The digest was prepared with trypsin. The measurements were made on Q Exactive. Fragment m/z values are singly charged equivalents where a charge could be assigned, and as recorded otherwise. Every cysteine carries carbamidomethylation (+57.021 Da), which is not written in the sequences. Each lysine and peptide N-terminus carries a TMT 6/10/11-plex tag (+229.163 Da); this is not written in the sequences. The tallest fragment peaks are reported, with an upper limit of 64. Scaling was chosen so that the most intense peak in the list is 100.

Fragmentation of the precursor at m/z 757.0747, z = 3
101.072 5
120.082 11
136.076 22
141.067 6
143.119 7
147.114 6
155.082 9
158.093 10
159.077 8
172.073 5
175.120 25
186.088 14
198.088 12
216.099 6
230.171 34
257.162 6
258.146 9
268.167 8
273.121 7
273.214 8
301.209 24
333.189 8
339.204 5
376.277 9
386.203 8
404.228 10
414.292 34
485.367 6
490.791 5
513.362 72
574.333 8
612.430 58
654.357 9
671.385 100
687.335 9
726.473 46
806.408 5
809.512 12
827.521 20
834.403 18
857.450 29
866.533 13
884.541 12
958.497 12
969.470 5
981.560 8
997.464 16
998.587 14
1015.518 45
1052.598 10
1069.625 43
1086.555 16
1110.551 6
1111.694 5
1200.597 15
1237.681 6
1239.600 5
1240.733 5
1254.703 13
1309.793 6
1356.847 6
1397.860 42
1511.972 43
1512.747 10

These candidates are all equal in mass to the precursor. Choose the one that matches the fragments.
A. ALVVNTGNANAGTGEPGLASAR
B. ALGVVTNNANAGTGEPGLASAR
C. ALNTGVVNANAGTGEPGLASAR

The answer is A. b and y ions matched to peaks: 20 for A, 16 for B and 16 for C.

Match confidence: 99%
Annotation: 175.120 (y1+); 333.189 (y3+); 404.228 (y4+); 574.333 (y6+); 671.385 (y7+); 857.450 (y9+); 958.497 (y10+); 1015.518 (y11+); 1086.555 (y12+); 1200.597 (y13+); 301.209 (b1+); 414.292 (b2+); 513.362 (b3+); 612.430 (b4+); 726.473 (b5+); 827.521 (b6+); 884.541 (b7+); 998.587 (b8+); 1069.625 (b9+); 1254.703 (b11+); 158.093 (y1-NH3+); 654.357 (y7-NH3+); 809.512 (b6-H2O+); 866.533 (b7-H2O+); 981.560 (b8-NH3+); 1052.598 (b9-NH3+); 1237.681 (b11-NH3+); 273.214 (a1+); 485.367 (a3+); 141.067 (internal TG-H2O); 155.082 (internal PG); 159.077 (internal TG); 172.073 (internal GN); 186.088 (internal NA); 198.088 (internal NT-H2O); 216.099 (internal NT); 268.167 (internal PGL); 273.121 (internal NTG); 339.204 (internal PGLA); 230.171 (cleaved tag)